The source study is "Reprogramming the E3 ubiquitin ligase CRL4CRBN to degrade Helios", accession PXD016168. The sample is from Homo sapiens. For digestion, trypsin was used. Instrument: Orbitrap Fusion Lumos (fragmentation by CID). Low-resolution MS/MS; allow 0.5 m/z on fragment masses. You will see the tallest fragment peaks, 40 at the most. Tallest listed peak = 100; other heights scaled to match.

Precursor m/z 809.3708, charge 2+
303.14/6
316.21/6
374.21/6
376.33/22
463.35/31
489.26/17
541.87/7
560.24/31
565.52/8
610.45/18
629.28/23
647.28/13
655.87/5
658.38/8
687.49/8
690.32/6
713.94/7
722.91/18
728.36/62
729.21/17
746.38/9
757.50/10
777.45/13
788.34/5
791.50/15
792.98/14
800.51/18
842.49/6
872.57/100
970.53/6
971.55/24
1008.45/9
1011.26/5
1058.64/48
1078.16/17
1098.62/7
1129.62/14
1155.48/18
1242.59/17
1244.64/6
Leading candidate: [+42.0106]-MEADASVDM[+15.9949]FSK[+229.1629], probability 0.99
Theoretical neutral mass: 1616.7265 Da | Precursor mass error: +0.3 ppm | Share of listed intensity explained: 82% | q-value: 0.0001 | Source protein: Thioredoxin domain-containing protein 9 (TXNDC9, O14530) | Protein positions: 1-12 | Taxon: Homo sapiens | Measured neutral mass: 1616.727 Da
Annotation:
mz,ion
303.14,b2
374.21,b3
376.33,y1
463.35,y2
489.26,b4
560.24,b5
565.52,y8++
610.45,y3
629.28,b6-H2O
647.28,b6
658.38,y10++
713.94,y11-H2O++
722.91,y11++
728.36,b7-H2O
729.21,b7-H2O iso1
746.38,b7
757.50,y4
800.51,prec-H2O++
872.57,y5
971.55,y6
1008.45,b9
1058.64,y7
1129.62,y8
1155.48,b10
1242.59,b11
1244.64,y9